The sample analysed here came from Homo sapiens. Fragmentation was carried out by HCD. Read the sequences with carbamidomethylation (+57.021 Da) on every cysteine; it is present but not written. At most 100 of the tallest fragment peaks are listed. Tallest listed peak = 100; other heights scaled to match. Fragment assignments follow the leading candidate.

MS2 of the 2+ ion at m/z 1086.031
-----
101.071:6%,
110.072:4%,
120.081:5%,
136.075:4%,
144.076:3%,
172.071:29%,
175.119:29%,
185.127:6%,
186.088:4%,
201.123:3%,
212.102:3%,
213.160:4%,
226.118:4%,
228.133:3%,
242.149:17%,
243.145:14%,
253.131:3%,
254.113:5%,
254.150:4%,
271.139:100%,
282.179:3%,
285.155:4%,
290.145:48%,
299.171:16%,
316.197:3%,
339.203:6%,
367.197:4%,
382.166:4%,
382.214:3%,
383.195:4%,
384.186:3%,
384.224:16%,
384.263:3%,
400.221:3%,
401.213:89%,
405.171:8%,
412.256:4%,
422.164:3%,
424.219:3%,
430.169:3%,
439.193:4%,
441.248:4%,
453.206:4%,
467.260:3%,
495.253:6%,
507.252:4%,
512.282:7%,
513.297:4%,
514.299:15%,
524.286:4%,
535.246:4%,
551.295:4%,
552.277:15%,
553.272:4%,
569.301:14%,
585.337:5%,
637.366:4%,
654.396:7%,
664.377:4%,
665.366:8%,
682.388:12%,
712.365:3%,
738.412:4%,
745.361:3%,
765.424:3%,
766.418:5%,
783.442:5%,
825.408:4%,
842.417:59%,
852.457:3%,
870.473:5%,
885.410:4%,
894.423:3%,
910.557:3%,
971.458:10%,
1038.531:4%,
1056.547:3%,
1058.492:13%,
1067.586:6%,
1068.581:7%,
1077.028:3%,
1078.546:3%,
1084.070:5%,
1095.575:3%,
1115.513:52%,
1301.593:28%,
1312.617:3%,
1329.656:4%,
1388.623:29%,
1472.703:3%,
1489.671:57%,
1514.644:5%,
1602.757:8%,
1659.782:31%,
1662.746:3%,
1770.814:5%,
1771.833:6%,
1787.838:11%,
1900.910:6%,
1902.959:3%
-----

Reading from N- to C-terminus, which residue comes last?
It is arginine (R).

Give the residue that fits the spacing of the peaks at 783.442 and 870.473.
The difference is 87.031, which corresponds to serine (S), residue mass 87.032.

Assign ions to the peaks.
101.07 (immonium Q), 144.08 (a2), 172.07 (b2), 175.12 (y1), 185.13 (int. AL), 186.09 (int. QG), 213.16 (int. VL), 242.15 (int. LQ), 243.15 (a3), 253.13 (b3-H2O), 254.11 (b3-NH3), 271.14 (b3), 282.18 (int. ALP), 299.17 (int. LQG), 367.20 (b4-NH3), 384.19 (y3-NH3), 384.22 (b4), 400.22 (int. QGIT), 401.21 (y3), 412.26 (int. LQGI), 495.25 (b5-NH3), 512.28 (b5), 514.30 (y4), 551.30 (b6-H2O), 552.28 (b6-NH3), 569.30 (b6), 585.34 (y5), 654.40 (a7), 664.38 (b7-H2O), 665.37 (b7-NH3), 682.39 (b7), 745.36 (y6), 765.42 (b8-H2O), 783.44 (b8), 842.42 (y7), 852.46 (b9-H2O), 870.47 (b9), 885.41 (y16-H2O^2), 894.42 (y16^2), 971.46 (y8), 1038.53 (b10-H2O), 1056.55 (b10), 1058.49 (y9), 1077.03 (prec-H2O^2), 1115.51 (y10), 1301.59 (y11), 1312.62 (b13-NH3), 1388.62 (y12), 1489.67 (y13), 1602.76 (y14), 1659.78 (y15), 1787.84 (y16), 1900.91 (y17)

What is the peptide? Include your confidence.
NGVLQGITSWGSEPCALPER
P(correct): 99%
Alternatives: none found

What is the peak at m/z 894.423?
mz=894.423; ion=y16^2; description=the last 16 residues (QGITSWGSEPCALPER), charge 2+

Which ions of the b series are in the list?
b2, b3, b4, b5, b6, b7, b8, b9 and b10.

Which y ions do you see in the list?
y1, y3, y4, y5, y6, y7, y8, y9, y10, y11, y12, y13, y14, y15, y16 and y17.